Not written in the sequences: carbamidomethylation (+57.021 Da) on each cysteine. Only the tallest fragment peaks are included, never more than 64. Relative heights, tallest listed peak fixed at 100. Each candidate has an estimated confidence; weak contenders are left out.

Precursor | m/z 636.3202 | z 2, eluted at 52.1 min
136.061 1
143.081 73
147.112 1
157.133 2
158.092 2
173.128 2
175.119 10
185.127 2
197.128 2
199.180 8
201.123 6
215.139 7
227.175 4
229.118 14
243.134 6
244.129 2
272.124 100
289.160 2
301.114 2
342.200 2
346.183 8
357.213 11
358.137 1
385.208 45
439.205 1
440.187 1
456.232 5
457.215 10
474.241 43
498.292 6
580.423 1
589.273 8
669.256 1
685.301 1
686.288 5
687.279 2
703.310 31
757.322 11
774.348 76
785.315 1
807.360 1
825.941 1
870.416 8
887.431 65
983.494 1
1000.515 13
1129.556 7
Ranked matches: {"AAELFVET(+79.97)IAK": "60%", "something else": "40%"}
Observed mass: 1270.626 Da
Fragment ions:
136.061 1 n/a
143.081 73 b2
147.112 1 y1
157.133 2 IA-CO internal
158.092 2 n/a
173.128 2 n/a
175.119 10 n/a
185.127 2 IA internal
197.128 2 n/a
199.180 8 n/a
201.123 6 y2-NH3
215.139 7 EL-CO internal
227.175 4 n/a
229.118 14 VE internal
243.134 6 EL internal
244.129 2 a3
272.124 100 b3
289.160 2 n/a
301.114 2 n/a
342.200 2 n/a
346.183 8 n/a
357.213 11 a4
358.137 1 n/a
385.208 45 b4
439.205 1 n/a
440.187 1 n/a
456.232 5 n/a
457.215 10 n/a
474.241 43 n/a
498.292 6 n/a
580.423 1 n/a
589.273 8 n/a
669.256 1 n/a
685.301 1 n/a
686.288 5 n/a
687.279 2 n/a
703.310 31 n/a
757.322 11 n/a
774.348 76 n/a
785.315 1 n/a
807.360 1 n/a
825.941 1 n/a
870.416 8 n/a
887.431 65 y7
983.494 1 y8-NH3
1000.515 13 y8
1129.556 7 y9

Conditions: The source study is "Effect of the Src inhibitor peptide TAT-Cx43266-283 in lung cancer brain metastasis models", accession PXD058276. The sample was sourced from Mus musculus. Lysis in 8 M urea/HEPES with phosphatase inhibitors, reduction with DTT, alkylation with iodoacetamide, immobilized trypsin digestion, AssayMAP Bravo desalting and TiO2 phosphopeptide enrichment; LC-MS/MS on a Q Exactive. Proteolytic enzyme: trypsin. MS/MS acquired on Q Exactive.